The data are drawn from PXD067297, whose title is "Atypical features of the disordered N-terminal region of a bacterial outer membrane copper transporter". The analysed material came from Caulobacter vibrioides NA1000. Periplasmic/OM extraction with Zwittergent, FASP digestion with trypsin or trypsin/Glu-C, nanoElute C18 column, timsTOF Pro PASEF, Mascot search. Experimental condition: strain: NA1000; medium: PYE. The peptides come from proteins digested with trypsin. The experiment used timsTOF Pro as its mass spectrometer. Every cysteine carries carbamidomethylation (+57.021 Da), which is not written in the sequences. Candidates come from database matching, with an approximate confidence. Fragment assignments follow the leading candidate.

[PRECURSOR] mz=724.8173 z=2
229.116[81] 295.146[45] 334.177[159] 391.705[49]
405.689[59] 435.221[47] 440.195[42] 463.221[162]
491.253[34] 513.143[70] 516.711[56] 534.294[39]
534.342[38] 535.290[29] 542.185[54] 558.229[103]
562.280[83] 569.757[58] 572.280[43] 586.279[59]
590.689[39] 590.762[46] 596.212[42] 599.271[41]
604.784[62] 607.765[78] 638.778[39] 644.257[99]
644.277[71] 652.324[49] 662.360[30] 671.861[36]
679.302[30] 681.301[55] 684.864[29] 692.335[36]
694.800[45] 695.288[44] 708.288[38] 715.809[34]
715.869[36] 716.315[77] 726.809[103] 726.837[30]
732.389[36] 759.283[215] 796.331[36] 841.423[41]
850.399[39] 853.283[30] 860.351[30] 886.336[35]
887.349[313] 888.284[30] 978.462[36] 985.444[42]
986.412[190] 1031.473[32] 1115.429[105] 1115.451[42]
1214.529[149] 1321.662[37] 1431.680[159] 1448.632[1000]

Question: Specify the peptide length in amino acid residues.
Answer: It has 12 residues.

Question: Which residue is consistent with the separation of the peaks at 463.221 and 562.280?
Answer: The residue mass of valine (V) is 99.068, which matches the gap of 99.059.

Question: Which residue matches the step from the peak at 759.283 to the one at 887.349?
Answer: The separation is 128.066, consistent with glutamine (Q) at residue mass 128.059.

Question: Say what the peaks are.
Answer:
mz,ion
644.257,y5
759.283,y6
887.349,y7
986.412,y8
1115.451,y9
558.229,y9²⁺
1214.529,y10
607.765,y10²⁺
334.177,b3
463.221,b4
562.280,b5
295.146,y2-NH3
435.221,a4
534.294,a5
715.809,prec-H2O²⁺
716.315,prec-NH3²⁺
1448.632,prec
491.253,int. YVEV

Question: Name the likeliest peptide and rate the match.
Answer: AYVEVQN(deam)GCDHR
Estimated confidence: 99%

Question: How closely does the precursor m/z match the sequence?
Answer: That is an error of +3.5 ppm, since the calculated m/z is 724.8148.

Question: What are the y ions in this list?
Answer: y5, y6, y7, y8, y9 and y10.

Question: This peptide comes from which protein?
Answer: tRNA 2-methylthioadenosine synthase-like protein (CCNA_03798, A0A0H3CEE4), residues 161 to 172.